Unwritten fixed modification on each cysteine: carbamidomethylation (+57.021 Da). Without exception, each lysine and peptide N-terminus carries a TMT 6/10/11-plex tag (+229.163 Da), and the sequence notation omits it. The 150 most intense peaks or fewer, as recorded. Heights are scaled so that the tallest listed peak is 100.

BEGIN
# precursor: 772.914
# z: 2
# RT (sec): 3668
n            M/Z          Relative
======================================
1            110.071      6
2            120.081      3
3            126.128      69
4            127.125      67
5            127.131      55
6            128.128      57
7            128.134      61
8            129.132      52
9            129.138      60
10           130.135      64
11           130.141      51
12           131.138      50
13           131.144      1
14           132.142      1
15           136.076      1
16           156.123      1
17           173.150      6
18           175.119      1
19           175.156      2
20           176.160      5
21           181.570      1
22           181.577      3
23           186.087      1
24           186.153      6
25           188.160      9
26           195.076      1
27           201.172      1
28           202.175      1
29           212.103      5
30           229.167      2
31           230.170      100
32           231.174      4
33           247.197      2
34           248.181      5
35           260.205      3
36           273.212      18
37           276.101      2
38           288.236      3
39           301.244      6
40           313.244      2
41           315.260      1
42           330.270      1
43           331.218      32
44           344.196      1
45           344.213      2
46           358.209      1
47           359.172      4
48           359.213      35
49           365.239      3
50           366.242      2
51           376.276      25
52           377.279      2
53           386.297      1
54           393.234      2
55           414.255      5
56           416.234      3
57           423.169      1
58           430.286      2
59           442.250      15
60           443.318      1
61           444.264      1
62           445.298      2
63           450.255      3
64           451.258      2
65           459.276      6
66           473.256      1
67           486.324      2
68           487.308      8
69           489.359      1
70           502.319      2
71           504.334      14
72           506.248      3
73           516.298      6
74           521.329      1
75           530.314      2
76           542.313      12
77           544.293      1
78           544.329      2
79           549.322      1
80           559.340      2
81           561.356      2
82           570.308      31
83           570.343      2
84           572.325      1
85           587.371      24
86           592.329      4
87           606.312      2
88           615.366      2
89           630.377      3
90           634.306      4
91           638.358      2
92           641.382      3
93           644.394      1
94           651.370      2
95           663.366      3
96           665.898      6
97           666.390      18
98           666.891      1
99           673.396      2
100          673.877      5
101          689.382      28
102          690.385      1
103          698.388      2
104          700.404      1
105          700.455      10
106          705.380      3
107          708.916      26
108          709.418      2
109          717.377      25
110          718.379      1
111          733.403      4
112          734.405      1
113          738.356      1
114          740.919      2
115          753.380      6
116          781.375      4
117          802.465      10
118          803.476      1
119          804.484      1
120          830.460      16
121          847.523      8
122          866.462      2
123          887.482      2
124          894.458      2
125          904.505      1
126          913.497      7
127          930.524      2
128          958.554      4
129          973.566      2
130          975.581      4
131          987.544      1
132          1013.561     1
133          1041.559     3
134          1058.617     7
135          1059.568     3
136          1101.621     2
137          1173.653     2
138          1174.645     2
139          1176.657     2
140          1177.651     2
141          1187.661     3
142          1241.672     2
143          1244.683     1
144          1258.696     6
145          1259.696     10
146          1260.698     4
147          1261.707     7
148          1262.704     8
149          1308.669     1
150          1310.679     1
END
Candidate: EM[+15.9949]QFLM[+15.9949]QK
Confidence in the match: 99%
Also possible: none close
Calculated mass: 1543.8144 Da
Bond coverage: 7 of 7
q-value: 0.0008
Organism: Mus musculus
Matched peaks: {"230.170": "tag ion", "126.128": "tag reporter", "127.125": "tag reporter", "130.135": "tag reporter", "128.134": "tag reporter", "129.138": "tag reporter", "128.128": "tag reporter", "127.131": "tag reporter", "129.132": "tag reporter", "130.141": "tag reporter", "131.138": "tag reporter", "359.213": "b_1", "331.218": "a_1", "570.308": "b_3-CH4SO", "717.377": "b_4-CH4SO", "376.276": "y_1", "587.371": "y_3-CH4SO", "830.460": "b_5-CH4SO", "442.250": "b_2-CH4SO", "504.334": "y_2", "700.455": "y_4-CH4SO", "847.523": "y_5-CH4SO", "487.308": "y_2-NH3", "753.380": "a_4", "634.306": "b_3", "781.375": "b_4", "231.174": "tag ion isotope", "975.581": "y_6-CH4SO", "506.248": "b_2", "120.081": "Imm-F", "377.279": "y_1 isotope", "606.312": "a_3", "894.458": "b_5", "651.370": "y_3", "866.462": "a_5", "740.919": "parent-CH4SO²⁺", "486.324": "y_2-H2O", "131.144": "tag reporter", "718.379": "b_4-CH4SO isotope", "132.142": "tag reporter isotope"}

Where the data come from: The sample is from Mus musculus. Sample details: strain: C57BL/6J background; material: hippocampus; time: postnatal day 20; extract: total proteome (phospho-enrichment flow-through), high-pH reversed-phase fraction; tmt mix: 5 control and 5 Ndr1/2 double knockout hippocampi; fraction: high-pH fraction 4. The digest was prepared with trypsin. Spectra were acquired by HCD fragmentation; the instrument was Orbitrap Eclipse.